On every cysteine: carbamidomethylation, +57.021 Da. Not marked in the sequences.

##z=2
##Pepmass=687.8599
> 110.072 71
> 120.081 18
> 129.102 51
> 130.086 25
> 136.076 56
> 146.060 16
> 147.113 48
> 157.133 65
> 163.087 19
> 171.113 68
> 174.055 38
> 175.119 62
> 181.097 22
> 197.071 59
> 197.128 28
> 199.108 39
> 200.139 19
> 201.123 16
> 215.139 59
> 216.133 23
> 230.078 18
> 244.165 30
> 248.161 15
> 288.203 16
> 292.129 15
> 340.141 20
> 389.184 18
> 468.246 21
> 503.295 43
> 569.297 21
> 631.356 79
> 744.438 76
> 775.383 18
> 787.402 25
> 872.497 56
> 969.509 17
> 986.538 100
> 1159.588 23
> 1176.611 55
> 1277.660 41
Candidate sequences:
#1 PTW[+3.9949]NQIQSQLR, probability 0.90
PTMs: oxidation to kynurenine on W3; Monoisotopic mass: 1373.7052 Da; Bond coverage: 9 of 10; Neutral mass: 1373.705 Da
Ion assignments:
ion	m/z
a_2	171.113
y_1	175.119
b_2-H2O	181.097
b_2	199.108
y_2	288.203
int. TW[+3.9949]	292.129
b_3	389.184
y_4	503.295
y_5	631.356
y_6	744.438
y_7	872.497
y_8-NH3	969.509
y_8	986.538
y_9-NH3	1159.588
y_9	1176.611
y_10	1277.660

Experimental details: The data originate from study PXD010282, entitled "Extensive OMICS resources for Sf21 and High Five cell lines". Organisms in this study: Spodoptera frugiperda and Trichoplusia ni. Sample details: strain: Sf21; material: cells; extract: tryptic peptides, high pH reversed-phase prefractionated; method: MaxQuant Andromeda peak list, HCD FTMS. enzyme=trypsin. Charge deconvolution was applied to those fragments whose charge was readable.